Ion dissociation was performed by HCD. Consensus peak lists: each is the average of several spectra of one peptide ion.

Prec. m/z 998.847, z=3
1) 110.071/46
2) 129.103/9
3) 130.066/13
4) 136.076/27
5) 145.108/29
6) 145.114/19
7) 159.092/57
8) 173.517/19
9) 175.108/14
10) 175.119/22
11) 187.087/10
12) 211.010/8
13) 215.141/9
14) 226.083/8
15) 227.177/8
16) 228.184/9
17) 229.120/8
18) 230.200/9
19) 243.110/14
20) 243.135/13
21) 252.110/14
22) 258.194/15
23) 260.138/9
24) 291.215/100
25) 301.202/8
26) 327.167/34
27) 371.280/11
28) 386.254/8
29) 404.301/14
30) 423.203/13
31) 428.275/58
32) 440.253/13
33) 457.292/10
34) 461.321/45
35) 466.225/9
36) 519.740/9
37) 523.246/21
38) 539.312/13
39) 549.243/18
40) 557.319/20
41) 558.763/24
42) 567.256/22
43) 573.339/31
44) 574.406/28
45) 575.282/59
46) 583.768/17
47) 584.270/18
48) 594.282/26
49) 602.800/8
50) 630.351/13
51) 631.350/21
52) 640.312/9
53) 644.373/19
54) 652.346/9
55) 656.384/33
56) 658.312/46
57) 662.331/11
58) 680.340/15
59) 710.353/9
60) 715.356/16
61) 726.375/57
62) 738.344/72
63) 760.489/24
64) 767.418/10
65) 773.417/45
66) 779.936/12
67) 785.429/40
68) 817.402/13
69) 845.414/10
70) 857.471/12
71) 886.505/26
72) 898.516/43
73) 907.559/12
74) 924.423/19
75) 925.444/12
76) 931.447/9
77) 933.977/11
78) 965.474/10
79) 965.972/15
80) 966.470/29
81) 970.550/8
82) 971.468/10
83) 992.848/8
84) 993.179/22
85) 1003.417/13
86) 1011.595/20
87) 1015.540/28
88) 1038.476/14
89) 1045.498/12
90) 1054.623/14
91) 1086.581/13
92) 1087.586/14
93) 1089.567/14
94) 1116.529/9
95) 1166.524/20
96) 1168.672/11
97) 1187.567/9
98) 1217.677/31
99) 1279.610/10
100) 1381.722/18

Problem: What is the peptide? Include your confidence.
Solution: {"(+144.10)-YDGSIHNNAAQIFNHNFFWLGLK(+144.10)": "very high, 99%"}

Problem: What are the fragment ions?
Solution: {"y1": 291.215, "y2": 404.301, "y3": 461.321, "y4": 574.406, "y5": 760.489, "y6": 907.559, "y7": 1054.623, "y8": 1168.672, "y17^2": 1089.567, "b2": 423.203, "b4": 567.256, "b5": 680.340, "b6": 817.402, "b7": 931.447, "b7^2": 466.225, "b8": 1045.498, "b8^2": 523.246, "b9": 1116.529, "b9^2": 558.763, "b10": 1187.567, "b10^2": 594.282, "b11^2": 658.312, "b14^2": 845.414, "b4-H2O": 549.243, "b5-H2O": 662.331, "a5": 652.346, "p-H2O^3": 992.848, "p-NH3^3": 993.179, "imm H": 110.071, "imm Y": 136.076, "imm W": 159.092, "cleaved tag": 145.108}